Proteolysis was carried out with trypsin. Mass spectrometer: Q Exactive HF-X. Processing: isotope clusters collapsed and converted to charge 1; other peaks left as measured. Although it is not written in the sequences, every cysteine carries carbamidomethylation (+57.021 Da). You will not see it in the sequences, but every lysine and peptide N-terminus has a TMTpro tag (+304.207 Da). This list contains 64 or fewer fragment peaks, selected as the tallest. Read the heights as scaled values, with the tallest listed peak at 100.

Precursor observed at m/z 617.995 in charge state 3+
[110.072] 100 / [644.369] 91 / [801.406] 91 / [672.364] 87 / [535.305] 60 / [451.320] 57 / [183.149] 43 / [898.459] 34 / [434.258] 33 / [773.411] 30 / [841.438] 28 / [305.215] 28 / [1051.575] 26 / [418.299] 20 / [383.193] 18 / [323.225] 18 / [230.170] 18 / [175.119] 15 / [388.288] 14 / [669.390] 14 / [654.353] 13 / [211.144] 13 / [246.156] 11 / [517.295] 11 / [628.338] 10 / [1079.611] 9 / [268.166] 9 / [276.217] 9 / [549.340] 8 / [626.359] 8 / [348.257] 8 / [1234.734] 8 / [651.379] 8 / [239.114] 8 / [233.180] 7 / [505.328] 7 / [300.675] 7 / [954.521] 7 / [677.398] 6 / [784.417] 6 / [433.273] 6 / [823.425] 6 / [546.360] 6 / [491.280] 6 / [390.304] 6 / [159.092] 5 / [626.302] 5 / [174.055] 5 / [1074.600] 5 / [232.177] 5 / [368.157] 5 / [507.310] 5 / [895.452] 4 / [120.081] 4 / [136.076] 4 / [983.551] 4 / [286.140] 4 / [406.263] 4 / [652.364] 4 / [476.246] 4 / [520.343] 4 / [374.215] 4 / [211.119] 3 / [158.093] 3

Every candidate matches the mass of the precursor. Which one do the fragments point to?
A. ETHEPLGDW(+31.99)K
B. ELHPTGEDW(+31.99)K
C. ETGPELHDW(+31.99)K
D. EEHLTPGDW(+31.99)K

Choice A, ETHEPLGDW(+31.99)K.

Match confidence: 0.90
Explained peaks: 110.072 [imm. H], 644.369 [a3], 801.406 [b4], 672.364 [b3], 535.305 [b2], 451.320 [y1], 183.149 [int PL-CO], 898.459 [b5], 434.258 [b1], 773.411 [a4], 841.438 [y4], 305.215 [cleaved tag], 1051.575 [y6], 383.193 [int PLGD], 669.390 [y2], 654.353 [b3-H2O], 211.144 [int PL], 517.295 [b2-H2O], 268.166 [int PLG], 651.379 [y2-H2O], 239.114 [int TH], 954.521 [y5], 784.417 [y3], 823.425 [y4-H2O], 159.092 [imm. W], 368.157 [int THE], 507.310 [a2], 286.140 [int LGD], 406.263 [a1], 652.364 [y2-NH3], 211.119 [int TH-CO]